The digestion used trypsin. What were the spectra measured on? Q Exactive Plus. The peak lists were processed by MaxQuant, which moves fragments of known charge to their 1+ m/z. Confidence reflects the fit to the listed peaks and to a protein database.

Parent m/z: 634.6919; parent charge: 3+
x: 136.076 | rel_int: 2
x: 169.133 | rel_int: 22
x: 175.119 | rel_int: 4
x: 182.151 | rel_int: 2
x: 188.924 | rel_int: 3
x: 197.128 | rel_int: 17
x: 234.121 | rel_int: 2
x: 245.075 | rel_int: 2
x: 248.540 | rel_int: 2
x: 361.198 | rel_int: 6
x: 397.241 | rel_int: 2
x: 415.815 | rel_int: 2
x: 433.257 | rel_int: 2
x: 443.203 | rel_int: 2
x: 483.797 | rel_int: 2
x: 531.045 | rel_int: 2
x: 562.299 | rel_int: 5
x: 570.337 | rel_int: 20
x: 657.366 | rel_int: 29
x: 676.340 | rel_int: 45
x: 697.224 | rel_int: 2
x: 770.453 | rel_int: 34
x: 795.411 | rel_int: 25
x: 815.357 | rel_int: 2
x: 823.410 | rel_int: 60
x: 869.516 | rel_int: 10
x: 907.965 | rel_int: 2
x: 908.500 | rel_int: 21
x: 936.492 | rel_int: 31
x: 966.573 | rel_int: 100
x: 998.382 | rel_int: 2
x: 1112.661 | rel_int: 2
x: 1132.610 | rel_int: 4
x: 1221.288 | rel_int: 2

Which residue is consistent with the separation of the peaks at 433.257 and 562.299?
A difference of 129.042 is observed; it matches glutamate (E), residue mass 129.043.

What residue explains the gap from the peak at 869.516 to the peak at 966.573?
Measured gap 97.057 versus residue mass 97.053: a match to proline (P).

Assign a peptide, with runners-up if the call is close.
RYIENFLPVLSPQVAR (prob. 99%)

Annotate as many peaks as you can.
imm(Y) = 136.076, int. PV-CO = 169.133, y1 = 175.119, int. PV = 197.128, b3 = 433.257, b4 = 562.299, y5 = 570.337, y6 = 657.366, b5 = 676.340, y7 = 770.453, a6 = 795.411, b6 = 823.410, y8 = 869.516, a7 = 908.500, b7 = 936.492, y9 = 966.573, b9 = 1132.610

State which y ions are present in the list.
y1, y5, y6, y7, y8 and y9.